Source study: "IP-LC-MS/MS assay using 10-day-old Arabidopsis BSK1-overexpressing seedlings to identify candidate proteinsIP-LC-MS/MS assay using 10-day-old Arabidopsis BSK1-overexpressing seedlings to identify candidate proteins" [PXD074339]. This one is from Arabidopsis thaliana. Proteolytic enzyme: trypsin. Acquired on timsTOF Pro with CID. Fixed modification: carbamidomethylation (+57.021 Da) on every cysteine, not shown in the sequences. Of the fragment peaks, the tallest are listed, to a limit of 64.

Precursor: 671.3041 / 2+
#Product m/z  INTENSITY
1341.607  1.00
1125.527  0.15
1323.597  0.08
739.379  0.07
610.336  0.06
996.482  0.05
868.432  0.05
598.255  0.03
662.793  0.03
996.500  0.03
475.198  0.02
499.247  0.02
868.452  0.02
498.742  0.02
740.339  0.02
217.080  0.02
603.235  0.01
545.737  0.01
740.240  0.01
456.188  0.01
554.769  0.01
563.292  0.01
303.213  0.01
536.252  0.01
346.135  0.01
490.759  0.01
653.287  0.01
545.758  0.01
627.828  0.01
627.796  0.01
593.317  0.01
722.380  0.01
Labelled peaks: 217.080 -> b2 | 303.213 -> y2 | 498.742 -> y8(2+) | 499.247 -> y8(2+) M+1 | 593.317 -> y5-NH3 | 598.255 -> b10(2+) | 603.235 -> b5 | 610.336 -> y5 | 627.796 -> y10(2+) | 662.793 -> parent-NH3(2+) | 739.379 -> y6 | 868.432 -> y7 | 996.482 -> y8 | 1125.527 -> y9 | 1341.607 -> parent
Peptide: SEEQEEGSYRK
Match confidence: near certain, 99%
Modified residues: none
Elemental formula: C54H84N16O24
Precursor error: +6.9 ppm
Cleavages seen: 8 of 10
Protein match: Uncharacterized protein At5g39570 (At5g39570, Q9FKA5)
Species: Arabidopsis thaliana